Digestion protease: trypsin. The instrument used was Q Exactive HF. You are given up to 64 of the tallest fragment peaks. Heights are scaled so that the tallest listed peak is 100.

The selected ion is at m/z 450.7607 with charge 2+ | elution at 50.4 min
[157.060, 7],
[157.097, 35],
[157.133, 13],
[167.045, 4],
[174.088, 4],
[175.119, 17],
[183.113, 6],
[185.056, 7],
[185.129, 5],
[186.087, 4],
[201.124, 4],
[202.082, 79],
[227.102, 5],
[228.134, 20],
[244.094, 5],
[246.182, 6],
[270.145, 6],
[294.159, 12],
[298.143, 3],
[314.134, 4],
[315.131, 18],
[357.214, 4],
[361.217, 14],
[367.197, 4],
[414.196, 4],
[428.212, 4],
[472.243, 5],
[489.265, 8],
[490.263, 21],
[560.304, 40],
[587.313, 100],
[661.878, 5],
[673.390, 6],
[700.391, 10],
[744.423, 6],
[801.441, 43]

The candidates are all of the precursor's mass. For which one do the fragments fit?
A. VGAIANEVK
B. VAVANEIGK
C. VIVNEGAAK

A
b and y ions matched: 8 for A, 2 for B and 1 for C.

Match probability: 99%
Labelled peaks:
ion	m/z
y8	801.44
y5	560.30
b2	157.10
b3	228.13
internal ANE	315.13
y4	489.27
y6	673.39
y2	246.18
y7	744.42
y4-NH3	472.24
internal IANE	428.21
y3-H2O	357.21
internal ANEV	414.20